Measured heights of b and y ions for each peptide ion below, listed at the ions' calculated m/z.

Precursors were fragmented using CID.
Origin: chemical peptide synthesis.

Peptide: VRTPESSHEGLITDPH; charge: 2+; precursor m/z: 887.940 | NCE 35
> 253.130 7 [y2];
> 469.204 3 [y4];
> 540.757 2 [b10++];
> 582.288 4 [y5];
> 583.320 6 [b5];
> 596.783 3 [y11++];
> 653.841 2 [b12++];
> 695.372 2 [y6];
> 752.394 9 [y7];
> 757.384 3 [b7];
> 761.878 34 [b14++];
> 810.405 4 [b15++];
> 894.443 2 [b8];
> 1018.495 1 [y9];
> 1023.485 7 [b9];
> 1080.507 2 [b10];
> 1105.527 1 [y10];
> 1192.559 2 [y11];
> 1193.591 7 [b11];
> 1306.675 9 [b12];
> 1407.723 3 [b13];
> 1519.702 1 [y14];
> 1522.750 100 [b14]

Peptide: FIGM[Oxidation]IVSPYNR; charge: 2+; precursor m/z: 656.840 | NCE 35
> 261.160 6 [b2];
> 289.162 1 [y2];
> 318.181 9 [b3];
> 452.225 1 [y3];
> 465.217 15 [b4];
> 498.253 2 [y8++];
> 526.763 6 [y9++];
> 549.278 47 [y4];
> 578.301 26 [b5];
> 583.305 3 [y10++];
> 636.310 100 [y5];
> 677.369 32 [b6];
> 735.378 65 [y6];
> 764.401 15 [b7];
> 848.462 27 [y7];
> 995.498 3 [y8];
> 1024.517 1 [b9];
> 1052.519 37 [y9];
> 1138.560 2 [b10]

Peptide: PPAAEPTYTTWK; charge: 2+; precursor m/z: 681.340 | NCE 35
> 195.113 1 [b2];
> 266.150 6 [b3];
> 333.192 12 [y2];
> 337.187 9 [b4];
> 434.240 6 [y3];
> 448.729 4 [y7++];
> 466.230 36 [b5];
> 535.287 8 [y4];
> 563.282 2 [b6];
> 632.814 100 [y11++];
> 664.330 6 [b7];
> 698.351 3 [y5];
> 799.398 4 [y6];
> 827.393 7 [b8];
> 896.451 82 [y7];
> 928.441 8 [b9];
> 1025.494 13 [y8];
> 1029.489 19 [b10];
> 1096.531 19 [y9];
> 1167.568 18 [y10];
> 1215.568 6 [b11];
> 1264.621 14 [y11]

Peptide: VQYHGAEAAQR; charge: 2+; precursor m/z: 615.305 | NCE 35
> 228.134 16 [b2];
> 303.178 3 [y2];
> 374.215 6 [y3];
> 391.198 9 [b3];
> 420.210 32 [y8++];
> 445.252 18 [y4];
> 501.741 71 [y9++];
> 528.257 20 [b4];
> 565.771 6 [y10++];
> 574.294 13 [y5];
> 585.278 8 [b5];
> 645.331 14 [y6];
> 656.315 7 [b6];
> 702.353 100 [y7];
> 785.358 12 [b7];
> 839.412 50 [y8];
> 856.395 4 [b8];
> 927.432 3 [b9];
> 1002.475 43 [y9];
> 1055.490 5 [b10]

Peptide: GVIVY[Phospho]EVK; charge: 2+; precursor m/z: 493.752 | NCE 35
> 157.097 4 [b2];
> 246.181 4 [y2];
> 270.181 19 [b3];
> 369.250 11 [b4];
> 375.224 2 [y3];
> 415.707 100 [y6++];
> 612.279 2 [b5];
> 618.253 27 [y4];
> 717.322 47 [y5];
> 741.322 3 [b6];
> 830.406 29 [y6];
> 840.390 5 [b7]

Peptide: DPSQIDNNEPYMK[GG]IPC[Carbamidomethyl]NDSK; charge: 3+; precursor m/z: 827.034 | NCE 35
> 300.119 2 [b3];
> 360.653 2 [y6++];
> 428.178 5 [b4];
> 463.215 2 [y4];
> 538.264 4 [y8++];
> 541.262 9 [b5];
> 603.784 6 [y9++];
> 623.245 2 [y5];
> 656.289 4 [b6];
> 685.316 2 [y10++];
> 720.298 100 [y6];
> 733.842 17 [y11++];
> 770.332 3 [b7];
> 798.363 3 [y12++];
> 833.382 9 [y7];
> 855.385 3 [y13++];
> 880.401 8 [b14++];
> 884.374 3 [b8];
> 912.406 4 [y14++];
> 969.920 16 [y15++];
> 1013.417 15 [b9];
> 1026.462 13 [y16++];
> 1075.520 6 [y8];
> 1090.491 6 [y17++];
> 1123.478 3 [b18++];
> 1134.007 7 [y18++];
> 1206.561 3 [y9];
> 1273.533 4 [b11];
> 1369.624 1 [y10];
> 1404.574 4 [b12];
> 1466.677 3 [y11];
> 1759.796 1 [b14]

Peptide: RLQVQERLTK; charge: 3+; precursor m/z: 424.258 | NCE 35
> 147.113 14 [y1];
> 199.629 7 [b3++];
> 248.160 6 [y2];
> 249.163 2 [b4++];
> 259.176 17 [y4++];
> 270.192 14 [b2];
> 313.193 1 [b5++];
> 323.698 2 [y5++];
> 361.245 4 [y3];
> 387.727 8 [y6++];
> 398.251 62 [b3];
> 437.261 4 [y7++];
> 455.764 44 [b7++];
> 497.319 27 [b4];
> 501.291 3 [y8++];
> 512.307 19 [b8++];
> 517.346 6 [y4];
> 557.833 9 [y9++];
> 562.830 100 [b9++];
> 625.378 4 [b5];
> 646.388 20 [y5];
> 754.421 7 [b6];
> 774.447 10 [y6];
> 873.515 2 [y7]

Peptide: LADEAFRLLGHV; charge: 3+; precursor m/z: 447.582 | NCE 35
> 185.128 9 [b2];
> 300.155 2 [b3];
> 312.167 2 [y3];
> 347.722 1 [y6++];
> 402.206 2 [b7++];
> 421.256 4 [y7++];
> 425.251 4 [y4];
> 429.198 4 [b4];
> 456.774 4 [y8++];
> 521.296 11 [y9++];
> 578.809 100 [y10++];
> 612.330 2 [b11++];
> 614.328 32 [y11++]

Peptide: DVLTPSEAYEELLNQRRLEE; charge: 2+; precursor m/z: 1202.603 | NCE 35
> 546.288 1 [y4];
> 650.354 2 [y10++];
> 796.407 1 [y12++];
> 831.926 15 [y13++];
> 896.447 1 [y14++];
> 944.491 1 [y7];
> 988.490 4 [y16++];
> 1008.013 2 [b17++];
> 1039.013 3 [y17++];
> 1057.575 2 [y8];
> 1064.555 2 [b18++];
> 1095.556 4 [y18++];
> 1129.077 16 [b19++];
> 1145.090 100 [y19++];
> 1170.659 5 [y9];
> 1299.702 3 [y10];
> 1574.758 2 [b14]

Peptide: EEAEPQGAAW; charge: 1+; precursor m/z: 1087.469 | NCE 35
> 629.304 100 [y6];
> 684.284 5 [b6];
> 741.305 4 [b7];
> 758.347 6 [y7];
> 812.342 44 [b8];
> 829.384 5 [y8];
> 883.379 78 [b9]